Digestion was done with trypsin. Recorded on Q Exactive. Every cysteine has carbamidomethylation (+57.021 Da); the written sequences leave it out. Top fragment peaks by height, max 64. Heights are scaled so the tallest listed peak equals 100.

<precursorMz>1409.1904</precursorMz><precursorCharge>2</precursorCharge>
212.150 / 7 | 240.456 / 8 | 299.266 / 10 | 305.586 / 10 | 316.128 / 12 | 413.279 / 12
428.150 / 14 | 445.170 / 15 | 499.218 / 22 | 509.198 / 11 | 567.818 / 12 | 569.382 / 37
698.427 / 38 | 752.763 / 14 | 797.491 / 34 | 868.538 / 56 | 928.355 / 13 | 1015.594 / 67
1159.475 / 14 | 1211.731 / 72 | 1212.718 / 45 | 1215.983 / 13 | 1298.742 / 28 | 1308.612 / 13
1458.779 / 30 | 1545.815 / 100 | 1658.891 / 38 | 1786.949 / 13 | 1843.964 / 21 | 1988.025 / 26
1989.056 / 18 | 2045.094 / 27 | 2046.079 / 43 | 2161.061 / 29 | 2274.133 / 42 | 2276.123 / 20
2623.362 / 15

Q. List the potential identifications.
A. SGGNEVGGDGGSGQISCSPVFAVERPIAL - near certain

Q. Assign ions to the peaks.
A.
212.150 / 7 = ? | 240.456 / 8 = ? | 299.266 / 10 = ? | 305.586 / 10 = ? | 316.128 / 12 = b4 | 413.279 / 12 = y4
428.150 / 14 = b5-NH3 | 445.170 / 15 = b5 | 499.218 / 22 = ? | 509.198 / 11 = ? | 567.818 / 12 = ? | 569.382 / 37 = y5
698.427 / 38 = y6 | 752.763 / 14 = ? | 797.491 / 34 = y7 | 868.538 / 56 = y8 | 928.355 / 13 = ? | 1015.594 / 67 = y9
1159.475 / 14 = b14 | 1211.731 / 72 = y11 | 1212.718 / 45 = ? | 1215.983 / 13 = ? | 1298.742 / 28 = y12 | 1308.612 / 13 = ?
1458.779 / 30 = y13 | 1545.815 / 100 = y14 | 1658.891 / 38 = y15 | 1786.949 / 13 = y16 | 1843.964 / 21 = y17 | 1988.025 / 26 = y19
1989.056 / 18 = ? | 2045.094 / 27 = ? | 2046.079 / 43 = ? | 2161.061 / 29 = ? | 2274.133 / 42 = y23 | 2276.123 / 20 = ?
2623.362 / 15 = ?

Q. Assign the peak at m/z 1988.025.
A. At m/z 1988.025 the ion is y19, which denotes the last 19 residues (GSGQISCSPVFAVERPIAL), charge 1+.

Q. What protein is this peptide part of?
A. Nucleoprotein (NP, A0A482JQU0, Influenza B), residues 448 to 476.